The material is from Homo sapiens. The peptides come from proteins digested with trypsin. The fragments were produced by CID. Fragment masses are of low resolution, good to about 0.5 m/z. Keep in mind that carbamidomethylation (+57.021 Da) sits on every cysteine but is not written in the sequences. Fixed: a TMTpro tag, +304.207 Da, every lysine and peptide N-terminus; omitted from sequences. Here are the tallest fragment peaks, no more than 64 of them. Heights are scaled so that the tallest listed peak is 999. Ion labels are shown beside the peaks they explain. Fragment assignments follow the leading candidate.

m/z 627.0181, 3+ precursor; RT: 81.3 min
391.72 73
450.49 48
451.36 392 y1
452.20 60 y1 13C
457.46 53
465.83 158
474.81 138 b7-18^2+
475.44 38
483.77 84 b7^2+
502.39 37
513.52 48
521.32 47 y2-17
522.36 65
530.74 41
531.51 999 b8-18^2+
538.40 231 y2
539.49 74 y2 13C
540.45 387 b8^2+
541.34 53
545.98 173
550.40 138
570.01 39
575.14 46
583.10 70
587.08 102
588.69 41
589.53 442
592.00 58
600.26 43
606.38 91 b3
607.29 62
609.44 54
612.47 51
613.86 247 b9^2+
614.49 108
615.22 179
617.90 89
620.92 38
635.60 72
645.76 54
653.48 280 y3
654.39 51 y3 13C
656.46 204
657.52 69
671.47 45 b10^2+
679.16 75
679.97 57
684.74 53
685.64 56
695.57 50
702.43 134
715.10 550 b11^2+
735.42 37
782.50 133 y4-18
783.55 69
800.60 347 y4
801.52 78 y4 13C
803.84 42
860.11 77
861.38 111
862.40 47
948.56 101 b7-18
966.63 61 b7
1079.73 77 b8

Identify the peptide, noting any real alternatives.
1) TSLADSSIFDSK 99%